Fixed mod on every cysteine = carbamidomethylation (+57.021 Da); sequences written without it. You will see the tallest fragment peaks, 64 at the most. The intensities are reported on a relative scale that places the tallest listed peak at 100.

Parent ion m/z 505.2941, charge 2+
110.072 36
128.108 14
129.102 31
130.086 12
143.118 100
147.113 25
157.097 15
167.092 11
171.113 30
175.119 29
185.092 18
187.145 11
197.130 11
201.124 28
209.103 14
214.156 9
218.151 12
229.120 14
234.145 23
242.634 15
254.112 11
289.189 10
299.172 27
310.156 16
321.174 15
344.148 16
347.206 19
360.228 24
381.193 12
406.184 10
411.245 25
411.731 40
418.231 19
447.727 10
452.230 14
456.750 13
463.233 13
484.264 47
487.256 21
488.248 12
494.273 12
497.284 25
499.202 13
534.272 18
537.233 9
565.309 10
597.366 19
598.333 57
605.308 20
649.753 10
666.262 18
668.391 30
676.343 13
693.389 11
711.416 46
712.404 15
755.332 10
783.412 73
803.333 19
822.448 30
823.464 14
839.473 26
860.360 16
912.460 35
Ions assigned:
147.113	y1 +K
218.151	y2 +A
289.189	y3 +A
360.228	y4 +A
497.284	y5 +H
598.333	y6 +T
711.416	y7 +I
839.473	y8 +Q
171.113	b2 +GI
299.172	b3 +Q
129.102	y1-H2O
130.086	y1-NH3
201.124	y2-NH3
347.206	y7-H2O++
822.448	y8-NH3
411.731	y8-NH3++
143.118	a2
110.072	imm(H)
Peptide: GIQITHAAAK (firm, 99%)
Formula: C44H76N14O13; Explained intensity: 42%; Bond coverage: 8 of 9; Residues whose order the peaks leave open: G1-I2
Likely also present: VEDALHATR/2 at m/z 506.27, with y1 175.119, b2 229.120, b3 344.148, y4 484.264, y7 783.412, y8 912.460

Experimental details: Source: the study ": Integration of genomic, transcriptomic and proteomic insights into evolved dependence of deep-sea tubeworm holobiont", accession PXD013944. Experimental condition: organism: Paraescarpia echinospica with endosymbiont; material: trophosome; setting: deep-sea cold seep. The protein sample was treated with trypsin for digestion. Data were collected on LTQ Orbitrap.